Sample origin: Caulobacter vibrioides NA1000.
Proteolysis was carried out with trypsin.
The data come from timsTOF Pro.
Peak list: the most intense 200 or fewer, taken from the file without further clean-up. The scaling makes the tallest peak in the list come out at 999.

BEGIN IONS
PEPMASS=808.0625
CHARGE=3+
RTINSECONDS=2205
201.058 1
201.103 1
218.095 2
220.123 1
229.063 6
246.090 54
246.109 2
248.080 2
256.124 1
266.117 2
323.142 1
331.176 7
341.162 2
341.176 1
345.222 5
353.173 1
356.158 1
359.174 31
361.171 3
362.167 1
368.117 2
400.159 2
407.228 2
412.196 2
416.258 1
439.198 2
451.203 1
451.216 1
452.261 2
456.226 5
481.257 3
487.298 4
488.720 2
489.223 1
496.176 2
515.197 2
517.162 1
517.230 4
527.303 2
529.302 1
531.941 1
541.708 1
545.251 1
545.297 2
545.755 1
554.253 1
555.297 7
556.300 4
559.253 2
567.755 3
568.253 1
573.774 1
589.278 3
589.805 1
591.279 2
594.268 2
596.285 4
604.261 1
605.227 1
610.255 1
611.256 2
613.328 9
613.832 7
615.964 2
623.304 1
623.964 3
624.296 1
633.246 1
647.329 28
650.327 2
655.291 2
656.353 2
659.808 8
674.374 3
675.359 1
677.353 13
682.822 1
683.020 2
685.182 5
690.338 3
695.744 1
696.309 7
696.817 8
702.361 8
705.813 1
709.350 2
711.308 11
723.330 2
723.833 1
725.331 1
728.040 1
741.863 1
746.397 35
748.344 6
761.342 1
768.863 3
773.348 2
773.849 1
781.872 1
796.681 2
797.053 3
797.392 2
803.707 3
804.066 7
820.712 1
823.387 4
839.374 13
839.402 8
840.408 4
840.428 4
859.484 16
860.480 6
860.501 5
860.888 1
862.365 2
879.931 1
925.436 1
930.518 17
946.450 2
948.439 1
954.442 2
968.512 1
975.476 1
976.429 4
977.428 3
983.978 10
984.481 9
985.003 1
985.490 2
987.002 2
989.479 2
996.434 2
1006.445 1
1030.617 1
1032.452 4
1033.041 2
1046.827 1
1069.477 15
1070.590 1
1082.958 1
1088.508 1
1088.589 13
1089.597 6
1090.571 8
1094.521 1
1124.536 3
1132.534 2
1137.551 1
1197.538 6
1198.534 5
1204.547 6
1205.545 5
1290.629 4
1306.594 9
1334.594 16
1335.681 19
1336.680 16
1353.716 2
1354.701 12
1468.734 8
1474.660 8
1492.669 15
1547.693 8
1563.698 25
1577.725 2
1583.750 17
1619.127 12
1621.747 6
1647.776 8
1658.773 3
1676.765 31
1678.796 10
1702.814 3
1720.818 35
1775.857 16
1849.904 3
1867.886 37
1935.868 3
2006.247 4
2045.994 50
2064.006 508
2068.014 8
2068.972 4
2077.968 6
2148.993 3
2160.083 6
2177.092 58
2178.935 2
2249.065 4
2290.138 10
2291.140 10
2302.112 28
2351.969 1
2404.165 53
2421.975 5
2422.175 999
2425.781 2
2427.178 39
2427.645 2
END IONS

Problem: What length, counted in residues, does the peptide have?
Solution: Number of residues: 22.

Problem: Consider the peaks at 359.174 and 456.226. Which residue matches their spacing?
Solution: The spacing comes out at 97.052. That corresponds to proline (P), residue mass 97.053.

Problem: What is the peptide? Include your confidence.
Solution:
* MNIPVFHDDQHGTAIVC(cam)AAAVR (99%)

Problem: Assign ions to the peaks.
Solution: y3 at 345.222, y4 at 416.258, y5 at 487.298, y6 at 647.329, y7 at 746.397, y8 at 859.484, y9 at 930.518, y11 at 1088.589, y12(2+) at 613.328, y13 at 1353.716, y13(2+) at 677.353, y14 at 1468.734, y15 at 1583.750, y16 at 1720.818, y17 at 1867.886, y18(2+) at 983.978, y19 at 2064.006, y20 at 2177.092, b2 at 246.090, b3 at 359.174, b4 at 456.226, b5 at 555.297, b6 at 702.361, b8 at 954.442, b9 at 1069.477, b10 at 1197.538, b11 at 1334.594, b12(2+) at 696.309, b13 at 1492.669, b14 at 1563.698, b16 at 1775.857, b17 at 1935.868, b19 at 2077.968, b20 at 2148.993, b21(2+) at 1124.536, y16-18 at 1702.814, y17-18(2+) at 925.436, y18-17(2+) at 975.476, y19-18 at 2045.994, y21-17(2+) at 1137.551, b2-17 at 229.063, b3-18 at 341.162, b4-17 at 439.198, b13-18 at 1474.660, b14-18(2+) at 773.348, b15-18 at 1658.773, a2 at 218.095, a3 at 331.176, a5 at 527.303, a11 at 1306.594, precursor at 2422.175, internal HDD at 368.117, internal FHD at 400.159, internal PVFH at 481.257, internal HDDQ at 496.176, internal PVFHD at 596.285, internal PVFHDD at 711.308, b5 13C at 556.300, y12(2+) 13C at 613.832, b12(2+) 13C at 696.817, b14-18(2+) 13C at 773.849, y8 13C at 860.480, y18(2+) 13C at 984.481, y11 13C at 1089.597, b10 13C at 1198.534

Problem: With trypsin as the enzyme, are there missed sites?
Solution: It has none.